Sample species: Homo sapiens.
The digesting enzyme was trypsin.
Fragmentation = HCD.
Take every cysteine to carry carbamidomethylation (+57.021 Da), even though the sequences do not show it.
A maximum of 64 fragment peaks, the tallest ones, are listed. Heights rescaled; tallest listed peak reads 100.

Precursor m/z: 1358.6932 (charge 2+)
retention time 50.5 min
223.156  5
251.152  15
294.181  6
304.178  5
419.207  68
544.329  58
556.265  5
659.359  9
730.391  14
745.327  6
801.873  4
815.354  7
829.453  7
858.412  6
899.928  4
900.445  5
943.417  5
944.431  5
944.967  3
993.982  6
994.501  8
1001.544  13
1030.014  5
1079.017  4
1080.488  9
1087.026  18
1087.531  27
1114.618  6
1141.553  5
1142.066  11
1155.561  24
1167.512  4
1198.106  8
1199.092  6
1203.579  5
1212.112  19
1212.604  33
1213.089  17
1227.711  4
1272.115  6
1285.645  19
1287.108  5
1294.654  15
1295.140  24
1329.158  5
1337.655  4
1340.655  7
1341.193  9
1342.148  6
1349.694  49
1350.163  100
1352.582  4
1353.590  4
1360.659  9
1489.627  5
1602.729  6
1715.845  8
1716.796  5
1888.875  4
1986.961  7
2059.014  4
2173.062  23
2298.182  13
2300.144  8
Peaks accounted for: 223.156 = internal HL-CO, 251.152 = internal HL, 294.181 = y2, 304.178 = b2, 419.207 = b3, 544.329 = y4, 556.265 = b4, 659.359 = y5, 730.391 = y6, 745.327 = b12++, 801.873 = b13++, 815.354 = b6, 829.453 = y7, 858.412 = b14++, 899.928 = b15-H2O++, 943.417 = b7, 993.982 = b17++, 1001.544 = y9, 1080.488 = b8, 1087.026 = b19++, 1087.531 = b19++ isotope, 1114.618 = y10, 1155.561 = b20++, 1167.512 = b9, 1198.106 = y21-H2O++, 1203.579 = b21-NH3++, 1212.112 = b21++, 1212.604 = b21++ isotope, 1227.711 = y11, 1272.115 = y22-NH3++, 1285.645 = b22++, 1349.694 = p-H2O++, 1350.163 = p-NH3++, 1352.582 = b11, 1353.590 = b11 isotope, 1489.627 = b12, 1602.729 = b13, 1715.845 = b14, 1986.961 = b17, 2173.062 = b19, 2298.182 = y20
Candidates, best first:
1. RFDHMQQHSGQHLITAVADHLFK	very high, 99%
Mods: none; Molecular formula: C120H182N38O33S; Explained intensity: 79%; Cleavages seen: 18 of 22; Neutral mass: 2715.372 Da; Residues whose order the peaks leave open: R1-F2, M5-Q6, G10-Q11, T15-A16